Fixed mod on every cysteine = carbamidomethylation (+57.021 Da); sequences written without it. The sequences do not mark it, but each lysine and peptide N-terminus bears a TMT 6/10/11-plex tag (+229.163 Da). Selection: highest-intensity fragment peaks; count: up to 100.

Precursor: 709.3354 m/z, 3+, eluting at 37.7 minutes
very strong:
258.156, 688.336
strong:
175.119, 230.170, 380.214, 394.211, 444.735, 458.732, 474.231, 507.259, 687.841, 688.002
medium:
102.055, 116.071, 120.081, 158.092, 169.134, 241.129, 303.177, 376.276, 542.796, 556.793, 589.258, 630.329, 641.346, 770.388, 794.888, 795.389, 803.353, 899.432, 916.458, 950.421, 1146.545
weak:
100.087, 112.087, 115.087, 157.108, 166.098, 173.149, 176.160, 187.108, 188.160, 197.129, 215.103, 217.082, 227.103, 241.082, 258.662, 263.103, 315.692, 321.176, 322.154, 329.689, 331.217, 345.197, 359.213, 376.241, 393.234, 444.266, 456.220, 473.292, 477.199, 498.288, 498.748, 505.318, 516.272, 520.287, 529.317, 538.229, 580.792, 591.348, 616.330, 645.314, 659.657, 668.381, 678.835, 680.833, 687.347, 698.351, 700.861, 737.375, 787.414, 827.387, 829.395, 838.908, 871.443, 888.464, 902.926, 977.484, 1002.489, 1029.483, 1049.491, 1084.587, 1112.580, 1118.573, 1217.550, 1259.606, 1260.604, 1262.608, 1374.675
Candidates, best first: {"ERE(me)EEPVFDVDSEM(ox)R": "90%"}
Modified residues: methylation on E3 and oxidation on M14
Elemental formula: C86[13C]4H141N22[15N]O34S
Calculated monoisotopic mass: 2124.9837 Da
Intensity explained: 73%
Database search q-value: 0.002
Species: Mus musculus
Fragment matches: [(688.34, "b9²⁺ M+1"), (258.16, "y2-CH4SO"), (687.84, "b9²⁺"), (474.23, "y4-CH4SO"), (507.26, "b6²⁺"), (230.17, "cleaved tag"), (458.73, "b5²⁺"), (175.12, "y1"), (394.21, "b4²⁺"), (688.00, "precursor-CH4SO³⁺"), (556.79, "b7²⁺"), (120.08, "immonium F"), (950.42, "y8-CH4SO"), (795.39, "b11²⁺ M+1"), (169.13, "internal PV-CO"), (794.89, "b11²⁺"), (899.43, "b5-NH3"), (158.09, "y1-NH3"), (803.35, "y7-CH4SO"), (916.46, "b5"), (770.39, "b4-NH3"), (641.35, "b3-NH3"), (589.26, "y5-CH4SO"), (1146.55, "y10-CH4SO"), (102.06, "immonium E"), (630.33, "b8²⁺"), (498.29, "b2-NH3"), (263.10, "internal FD"), (359.21, "b1"), (538.23, "y4"), (197.13, "internal PV"), (112.09, "immonium R-NH3"), (1112.58, "b7"), (322.15, "y2"), (787.41, "b4"), (187.11, "internal DV-CO"), (1084.59, "a7"), (215.10, "internal DV"), (329.69, "b3²⁺"), (888.46, "a5"), (217.08, "internal SE"), (737.38, "b10²⁺"), (829.40, "b12-H2O²⁺"), (157.11, "y1-H2O"), (227.10, "internal EP"), (678.84, "b9-H2O²⁺"), (331.22, "a1"), (1374.68, "b9"), (902.93, "b13²⁺"), (321.18, "b3-NH3²⁺"), (477.20, "internal FDVD"), (1049.49, "y9-CH4SO"), (498.75, "b6-NH3²⁺")]

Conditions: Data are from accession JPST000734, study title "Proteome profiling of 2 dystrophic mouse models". The origin of the sample is Mus musculus. Sample conditions: strain: C57BL/6 background; material: tibialis anterior muscle; health: mixed: healthy and Duchenne muscular dystrophy models; time: 16 weeks of age; multiplexed genotypes: wild type, mdx, mdx52 (3 mice each); fraction: IEF fraction 20. The proteins underwent trypsin digestion. Fragmentation: HCD; instrument: Q Exactive.